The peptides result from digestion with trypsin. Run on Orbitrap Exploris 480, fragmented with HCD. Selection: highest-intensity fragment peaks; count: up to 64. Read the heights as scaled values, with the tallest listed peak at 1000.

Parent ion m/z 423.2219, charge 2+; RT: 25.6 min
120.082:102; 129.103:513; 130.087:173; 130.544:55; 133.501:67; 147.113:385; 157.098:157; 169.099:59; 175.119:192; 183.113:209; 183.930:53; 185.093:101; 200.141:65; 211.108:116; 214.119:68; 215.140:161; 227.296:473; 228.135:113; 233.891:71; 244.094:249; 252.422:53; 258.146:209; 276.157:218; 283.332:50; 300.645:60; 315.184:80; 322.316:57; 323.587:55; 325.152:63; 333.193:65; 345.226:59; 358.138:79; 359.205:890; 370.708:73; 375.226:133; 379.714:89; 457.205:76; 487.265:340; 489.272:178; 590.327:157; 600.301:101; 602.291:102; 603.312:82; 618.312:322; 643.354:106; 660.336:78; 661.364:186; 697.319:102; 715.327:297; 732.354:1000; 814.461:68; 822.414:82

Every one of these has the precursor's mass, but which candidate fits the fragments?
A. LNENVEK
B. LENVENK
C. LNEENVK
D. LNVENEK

Candidate A.

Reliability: almost certain
Annotation: 147.113: y1; 276.157: y2; 375.226: y3; 489.272: y4; 618.312: y5; 732.354: y6; 228.135: b2; 129.103: y1-H2O; 130.087: y1-NH3; 258.146: y2-H2O; 600.301: y5-H2O; 715.327: y6-NH3; 211.108: b2-NH3; 200.141: a2; 358.138: internal NEN; 457.205: internal NENV